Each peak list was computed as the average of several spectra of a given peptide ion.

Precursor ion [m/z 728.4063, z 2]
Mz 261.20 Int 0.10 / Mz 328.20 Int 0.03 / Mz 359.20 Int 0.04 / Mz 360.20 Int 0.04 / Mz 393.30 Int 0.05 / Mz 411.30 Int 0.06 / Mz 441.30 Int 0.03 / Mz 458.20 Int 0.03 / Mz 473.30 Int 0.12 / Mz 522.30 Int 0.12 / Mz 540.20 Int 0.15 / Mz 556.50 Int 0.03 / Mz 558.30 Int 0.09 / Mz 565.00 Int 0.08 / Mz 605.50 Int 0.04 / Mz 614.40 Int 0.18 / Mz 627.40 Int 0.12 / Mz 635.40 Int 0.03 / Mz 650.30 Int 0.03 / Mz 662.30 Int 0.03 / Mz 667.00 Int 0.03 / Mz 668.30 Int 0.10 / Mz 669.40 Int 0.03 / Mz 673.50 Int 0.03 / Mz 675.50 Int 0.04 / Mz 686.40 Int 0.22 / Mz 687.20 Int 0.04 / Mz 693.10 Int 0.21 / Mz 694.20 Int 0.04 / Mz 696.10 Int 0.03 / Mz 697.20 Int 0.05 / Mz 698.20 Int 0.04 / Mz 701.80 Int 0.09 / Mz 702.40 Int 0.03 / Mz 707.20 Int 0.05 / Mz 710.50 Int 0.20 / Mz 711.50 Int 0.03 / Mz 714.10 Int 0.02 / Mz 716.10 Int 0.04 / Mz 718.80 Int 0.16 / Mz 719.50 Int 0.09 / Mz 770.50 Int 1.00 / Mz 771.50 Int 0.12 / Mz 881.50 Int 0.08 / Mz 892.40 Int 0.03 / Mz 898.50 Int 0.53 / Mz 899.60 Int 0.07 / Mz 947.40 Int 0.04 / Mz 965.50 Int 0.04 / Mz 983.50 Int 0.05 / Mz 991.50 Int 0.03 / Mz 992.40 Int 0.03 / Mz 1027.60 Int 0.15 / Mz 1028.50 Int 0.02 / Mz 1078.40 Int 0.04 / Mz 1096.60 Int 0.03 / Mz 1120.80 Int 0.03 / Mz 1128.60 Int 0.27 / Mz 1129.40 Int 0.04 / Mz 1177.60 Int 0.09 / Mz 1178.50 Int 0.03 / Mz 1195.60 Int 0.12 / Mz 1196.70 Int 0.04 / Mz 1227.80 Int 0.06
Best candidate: EVVTEQPSILVGGK
Probability: 0.99
Elemental formula: C64H110N16O22
Monoisotopic mass: 1454.7981 Da
From protein: Chromatin structure-remodeling complex subunit snf21 (snf21, Q9UTN6)
Protein positions: 403-416
Taxon: Schizosaccharomyces pombe
Order not shown by the fragments: E1-V2, S8-I9, G12-K14
Annotated peaks:
Mz 261.20 Int 0.10 y3+ / Mz 328.20 Int 0.03 b3+ / Mz 359.20 Int 0.04 unassigned / Mz 360.20 Int 0.04 y4+ / Mz 393.30 Int 0.05 unassigned / Mz 411.30 Int 0.06 b4-H2O+ / Mz 441.30 Int 0.03 unassigned / Mz 458.20 Int 0.03 unassigned / Mz 473.30 Int 0.12 y5+ / Mz 522.30 Int 0.12 unassigned / Mz 540.20 Int 0.15 b5-H2O+ / Mz 556.50 Int 0.03 unassigned / Mz 558.30 Int 0.09 b5+ / Mz 565.00 Int 0.08 y11++ / Mz 605.50 Int 0.04 unassigned / Mz 614.40 Int 0.18 y12++ / Mz 627.40 Int 0.12 unassigned / Mz 635.40 Int 0.03 unassigned / Mz 650.30 Int 0.03 unassigned / Mz 662.30 Int 0.03 unassigned / Mz 667.00 Int 0.03 unassigned / Mz 668.30 Int 0.10 b6-H2O+ / Mz 669.40 Int 0.03 unassigned / Mz 673.50 Int 0.03 y7+ / Mz 675.50 Int 0.04 unassigned / Mz 686.40 Int 0.22 b6+ / Mz 687.20 Int 0.04 unassigned / Mz 693.10 Int 0.21 unassigned / Mz 694.20 Int 0.04 unassigned / Mz 696.10 Int 0.03 unassigned / Mz 697.20 Int 0.05 unassigned / Mz 698.20 Int 0.04 unassigned / Mz 701.80 Int 0.09 unassigned / Mz 702.40 Int 0.03 unassigned / Mz 707.20 Int 0.05 unassigned / Mz 710.50 Int 0.20 unassigned / Mz 711.50 Int 0.03 unassigned / Mz 714.10 Int 0.02 unassigned / Mz 716.10 Int 0.04 unassigned / Mz 718.80 Int 0.16 unassigned / Mz 719.50 Int 0.09 precursor-H2O++ / Mz 770.50 Int 1.00 y8+ / Mz 771.50 Int 0.12 y8+ 13C / Mz 881.50 Int 0.08 y9-NH3+ / Mz 892.40 Int 0.03 unassigned / Mz 898.50 Int 0.53 y9+ / Mz 899.60 Int 0.07 y9+ 13C / Mz 947.40 Int 0.04 unassigned / Mz 965.50 Int 0.04 b9-H2O+ / Mz 983.50 Int 0.05 b9+ / Mz 991.50 Int 0.03 unassigned / Mz 992.40 Int 0.03 unassigned / Mz 1027.60 Int 0.15 y10+ / Mz 1028.50 Int 0.02 y10+ 13C / Mz 1078.40 Int 0.04 unassigned / Mz 1096.60 Int 0.03 b10+ / Mz 1120.80 Int 0.03 unassigned / Mz 1128.60 Int 0.27 y11+ / Mz 1129.40 Int 0.04 y11+ 13C / Mz 1177.60 Int 0.09 b11-H2O+ / Mz 1178.50 Int 0.03 b11-H2O+ 13C / Mz 1195.60 Int 0.12 b11+ / Mz 1196.70 Int 0.04 b11+ 13C / Mz 1227.80 Int 0.06 y12+

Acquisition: The material is from Schizosaccharomyces pombe. Fragmentation was carried out by CID. MS2 resolution: low (0.5 m/z tolerance).